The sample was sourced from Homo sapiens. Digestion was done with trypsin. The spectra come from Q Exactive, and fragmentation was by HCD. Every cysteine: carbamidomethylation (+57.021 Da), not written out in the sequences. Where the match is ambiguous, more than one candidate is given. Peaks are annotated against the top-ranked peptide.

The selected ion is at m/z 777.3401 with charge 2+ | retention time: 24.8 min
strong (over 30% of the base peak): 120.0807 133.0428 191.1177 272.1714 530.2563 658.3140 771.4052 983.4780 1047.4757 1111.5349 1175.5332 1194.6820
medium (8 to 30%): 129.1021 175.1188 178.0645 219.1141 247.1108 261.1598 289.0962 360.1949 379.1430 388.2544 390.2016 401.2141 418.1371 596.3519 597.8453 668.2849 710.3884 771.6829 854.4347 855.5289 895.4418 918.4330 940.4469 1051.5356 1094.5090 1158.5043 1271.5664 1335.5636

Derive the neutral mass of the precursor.
1552.666 Da, where the mass equals 2 times (m/z − 1.00728).

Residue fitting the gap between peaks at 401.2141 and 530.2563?
A difference of 129.0422 is observed; it matches glutamate (E), residue mass 129.0426.

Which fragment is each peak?
m/z 175.1188: y1+
m/z 272.1714: y2+
m/z 401.2141: y3+
m/z 530.2563: y4+
m/z 658.3140: y5+
m/z 771.4052: y6+
m/z 918.4330: y7+
m/z 1047.4757: y8+
m/z 1175.5332: y9+
m/z 1335.5636: y10+
m/z 668.2849: y10++
m/z 219.1141: b2+
m/z 379.1430: b3+
m/z 854.4347: y7-CH4SO+
m/z 983.4780: y8-CH4SO+
m/z 1111.5349: y9-CH4SO+
m/z 1158.5043: y9-NH3+
m/z 1271.5664: y10-CH4SO+
m/z 191.1177: a2+
m/z 289.0962: internal CQ
m/z 418.1371: internal CQE
m/z 120.0807: imm(F)
m/z 133.0428: imm(C(cam))

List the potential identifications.
1. AFCQEM(+15.99)LQEEPR	confident

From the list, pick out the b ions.
b2 and b3.

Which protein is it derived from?
Retinol dehydrogenase 14 (RDH14, Q9HBH5), residues 124 to 135.